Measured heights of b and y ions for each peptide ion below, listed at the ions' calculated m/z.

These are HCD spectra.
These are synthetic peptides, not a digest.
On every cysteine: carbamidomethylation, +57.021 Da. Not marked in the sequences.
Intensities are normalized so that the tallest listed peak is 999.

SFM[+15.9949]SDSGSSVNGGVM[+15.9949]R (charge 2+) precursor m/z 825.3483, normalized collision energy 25
```text
175.119   151 "y1",
235.108   156 "b2",
322.154   242 "y2",
382.143   483 "b3",
421.223   94 "y3",
469.175   155 "b4",
478.244   176 "y4",
535.266   476 "y5",
584.202   339 "b5",
649.309   979 "y6",
671.234   179 "b6",
708.298   916 "y14 2+",
728.256   92 "b7",
748.377   283 "y7",
781.832   41 "y15 2+",
815.288   180 "b8",
835.409   595 "y8",
902.320   60 "b9",
922.441   402 "y9",
979.463   804 "y10",
1001.388   112 "b10",
1066.495   825 "y11",
1115.431   104 "b11",
1172.452   59 "b12",
1181.521   307 "y12",
1268.554   999 "y13",
1328.542   66 "b14",
1415.589   144 "y14",
1475.578   30 "b15"
```

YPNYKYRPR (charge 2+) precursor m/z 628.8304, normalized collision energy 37
```text
175.119   215 "y1",
261.123   272 "b2",
272.172   251 "y2",
360.219   35 "y5 2+",
375.166   188 "b3",
428.273   57 "y3",
441.751   115 "y6 2+",
498.772   167 "y7 2+",
547.299   999 "y8 2+",
591.336   183 "y4",
666.325   45 "b5",
719.431   170 "y5",
829.388   37 "b6",
882.494   138 "y6",
996.537   125 "y7",
1093.590   40 "y8"
```

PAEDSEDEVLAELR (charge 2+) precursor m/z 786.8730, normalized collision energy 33
```text
169.097   999 "b2",
175.119   420 "y1",
288.203   171 "y2",
298.140   328 "b3",
413.167   200 "b4",
417.246   88 "y3",
488.283   105 "y4",
601.367   225 "y5",
700.435   148 "y6",
829.478   197 "y7",
944.505   233 "y8",
1073.547   223 "y9",
1160.579   293 "y10",
1275.606   250 "y11",
1404.649   301 "y12",
1475.686   250 "y13"
```

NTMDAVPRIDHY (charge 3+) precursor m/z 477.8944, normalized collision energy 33
```text
182.081   628 "y1",
216.098   171 "b2",
319.140   108 "y2",
400.706   319 "y6 2+",
434.167   30 "y3",
450.240   170 "y7 2+",
485.759   229 "y8 2+",
543.272   503 "y9 2+",
608.793   168 "y10 2+",
659.316   55 "y11 2+",
800.405   999 "y6",
899.473   133 "y7",
970.510   106 "y8",
1085.537   138 "y9"
```

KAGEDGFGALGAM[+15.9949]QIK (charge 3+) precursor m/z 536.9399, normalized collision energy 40
```text
147.113   835 "y1",
200.139   202 "b2",
260.197   307 "y2",
386.203   77 "b4",
388.255   117 "y3",
388.720   67 "y7 2+",
501.230   113 "b5",
502.246   77 "b11 2+",
535.291   184 "y4",
558.252   407 "b6",
606.328   203 "y5",
663.349   999 "y6",
705.320   147 "b7",
762.342   390 "b8",
776.433   101 "y7",
833.379   427 "b9"
```